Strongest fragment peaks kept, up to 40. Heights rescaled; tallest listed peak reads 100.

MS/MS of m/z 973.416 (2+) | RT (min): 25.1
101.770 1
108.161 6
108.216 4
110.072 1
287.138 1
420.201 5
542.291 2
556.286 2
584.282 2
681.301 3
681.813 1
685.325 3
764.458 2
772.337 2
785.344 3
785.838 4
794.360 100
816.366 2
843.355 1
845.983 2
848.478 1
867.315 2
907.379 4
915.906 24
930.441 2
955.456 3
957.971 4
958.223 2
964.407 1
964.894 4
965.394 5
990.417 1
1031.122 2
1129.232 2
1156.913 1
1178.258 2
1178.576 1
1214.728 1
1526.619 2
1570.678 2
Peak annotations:
m/z 420.20: y4
m/z 990.42: y8
m/z 681.30: y11²⁺
m/z 794.36: y13²⁺
m/z 915.91: y15²⁺
m/z 1526.62: b12
m/z 1570.68: y13-NH3
m/z 785.34: y13-H2O²⁺
m/z 785.84: y13-NH3²⁺
m/z 843.36: y14-NH3²⁺
m/z 907.38: y15-NH3²⁺
m/z 964.41: precursor-H2O²⁺
m/z 964.89: precursor-NH3²⁺
m/z 965.39: precursor-NH3²⁺ M+1
Candidate peptides: {"DQDPENTRYFMEGMGR": "90%"}
Modifications: none
Formula: C80H120N24O29S2
Theoretical neutral mass: 1944.8094 Da
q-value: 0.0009
Protein match: Methylase involved in ubiquinone/menaquinone biosynthesis (DEACI_1738, A0A8S0XZV2)
Position in protein: 117-132
Residues whose order the peaks leave open: Q2-D3, P4-E5, N6-R8, Y9-E12, G13-R16

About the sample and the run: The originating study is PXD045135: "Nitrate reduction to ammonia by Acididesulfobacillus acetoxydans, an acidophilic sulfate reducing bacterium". The sample was prepared from Acididesulfobacillus acetoxydans. Recorded for this sample: strain: DSM 29876; material: cells; medium: anoxic basal medium with glycerol and yeast extract; time: mid-exponential phase; treatment: sulfate as electron acceptor (20 mM sulfate). Proteolysis: trypsin. Instrument: Orbitrap Exploris 480 (fragmentation by HCD).